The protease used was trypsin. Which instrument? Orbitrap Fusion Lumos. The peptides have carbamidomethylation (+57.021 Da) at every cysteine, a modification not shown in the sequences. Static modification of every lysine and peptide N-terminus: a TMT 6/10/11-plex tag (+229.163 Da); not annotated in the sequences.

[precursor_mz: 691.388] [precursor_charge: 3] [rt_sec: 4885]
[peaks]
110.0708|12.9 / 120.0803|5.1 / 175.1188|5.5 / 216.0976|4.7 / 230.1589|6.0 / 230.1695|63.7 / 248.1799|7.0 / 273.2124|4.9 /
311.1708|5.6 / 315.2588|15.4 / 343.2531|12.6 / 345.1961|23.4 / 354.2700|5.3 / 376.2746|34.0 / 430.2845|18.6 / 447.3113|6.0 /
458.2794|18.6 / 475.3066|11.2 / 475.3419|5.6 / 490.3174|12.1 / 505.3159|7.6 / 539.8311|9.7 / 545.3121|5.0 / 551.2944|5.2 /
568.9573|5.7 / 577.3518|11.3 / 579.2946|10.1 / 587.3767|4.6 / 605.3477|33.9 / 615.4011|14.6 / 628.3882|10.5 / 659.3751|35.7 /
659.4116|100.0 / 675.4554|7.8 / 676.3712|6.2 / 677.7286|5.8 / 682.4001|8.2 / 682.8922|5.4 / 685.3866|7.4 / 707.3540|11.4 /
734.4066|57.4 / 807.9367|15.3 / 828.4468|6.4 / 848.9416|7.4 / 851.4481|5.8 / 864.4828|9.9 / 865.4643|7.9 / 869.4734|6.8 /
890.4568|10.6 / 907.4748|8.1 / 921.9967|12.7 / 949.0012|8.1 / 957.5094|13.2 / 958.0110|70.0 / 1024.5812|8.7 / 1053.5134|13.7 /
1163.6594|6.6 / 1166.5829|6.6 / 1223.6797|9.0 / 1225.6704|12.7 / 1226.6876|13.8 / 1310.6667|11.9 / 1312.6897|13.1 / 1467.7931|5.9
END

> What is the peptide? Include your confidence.
  DLFPYEESKEK [confident, 99%]

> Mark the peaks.
120.08	imm. F
230.17	tag ion
345.20	b_1
376.27	y_1
430.28	a_2
458.28	b_2
475.31	y_4^2
505.32	y_2
539.83	y_5^2
577.35	a_3
605.35	b_3
685.39	precursor-H2O^3
734.41	y_8^2
807.94	y_9^2
848.94	b_10^2
864.48	y_10^2
865.46	b_5
1467.79	y_8

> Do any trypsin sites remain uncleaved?
missed=1; after K9.

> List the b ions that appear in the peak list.
b1, b2, b3, b5 and b10.

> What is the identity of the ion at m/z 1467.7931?
The ion at m/z 1467.7931 is y_8, corresponding to the last 8 residues (PYEESKEK), charge 1+.

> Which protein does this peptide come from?
PWWP domain-containing protein (HDGF, A0ABI7X5Q9), residues 105 to 115.